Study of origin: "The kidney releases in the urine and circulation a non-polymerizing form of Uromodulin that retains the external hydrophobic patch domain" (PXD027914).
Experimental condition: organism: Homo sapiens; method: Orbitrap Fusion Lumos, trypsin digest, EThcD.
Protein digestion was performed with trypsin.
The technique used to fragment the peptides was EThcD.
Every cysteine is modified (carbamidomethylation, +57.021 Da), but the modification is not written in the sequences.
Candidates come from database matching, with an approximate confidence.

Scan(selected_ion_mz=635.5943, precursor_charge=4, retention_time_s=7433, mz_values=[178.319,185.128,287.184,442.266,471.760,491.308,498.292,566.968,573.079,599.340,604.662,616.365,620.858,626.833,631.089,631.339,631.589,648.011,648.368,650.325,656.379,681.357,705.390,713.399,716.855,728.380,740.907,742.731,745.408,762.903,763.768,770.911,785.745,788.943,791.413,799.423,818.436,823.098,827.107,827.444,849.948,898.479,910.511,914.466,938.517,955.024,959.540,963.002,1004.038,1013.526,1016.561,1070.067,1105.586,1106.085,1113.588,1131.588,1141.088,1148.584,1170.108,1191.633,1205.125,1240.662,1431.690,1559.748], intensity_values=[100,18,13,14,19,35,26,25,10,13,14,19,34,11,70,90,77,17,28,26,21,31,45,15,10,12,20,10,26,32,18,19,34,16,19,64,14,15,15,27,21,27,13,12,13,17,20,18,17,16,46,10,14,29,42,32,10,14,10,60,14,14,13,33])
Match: ALEALTELTGDNADQNVGIAVLRR, confident
Chemical formula: C107H183N33O38; Backbone bonds with an ion: 15 of 23; Neutral mass: 2538.348 Da; Stretches of unproven order: A1-L2, N16-R23
Fragment ions: 620.858 [y11^2+], 656.379 [y12^2+], 713.399 [y13^2+], 770.911 [y14^2+], 799.423 [y15^2+], 849.948 [y16^2+], 566.968 [y16^3+], 604.662 [y17^3+], 681.357 [y19^3+], 1113.588 [y21^2+], 742.731 [y21^3+], 785.745 [y22^3+], 491.308 [z9^2+], 648.368 [z12^2+], 705.390 [z13^2+], 762.903 [z14^2+], 791.413 [z15^2+], 898.479 [z17^2+], 963.002 [z18^2+], 1013.526 [z19^2+], 1070.067 [z20^2+], 1105.586 [z21^2+], 1170.108 [z22^2+], 185.128 [b2], 498.292 [b5], 599.340 [b6], 728.380 [b7], 616.365 [c6], 745.408 [c7], 959.540 [c9], 1016.561 [c10], 1131.588 [c11], 1431.690 [c14], 1559.748 [c15], 1191.633 [c23^2+], 631.089 [precursor-H2O^4+], 631.339 [precursor-NH3^4+], 631.589 [precursor-NH3^4+ M+1], 1106.085 [z21^2+ M+1]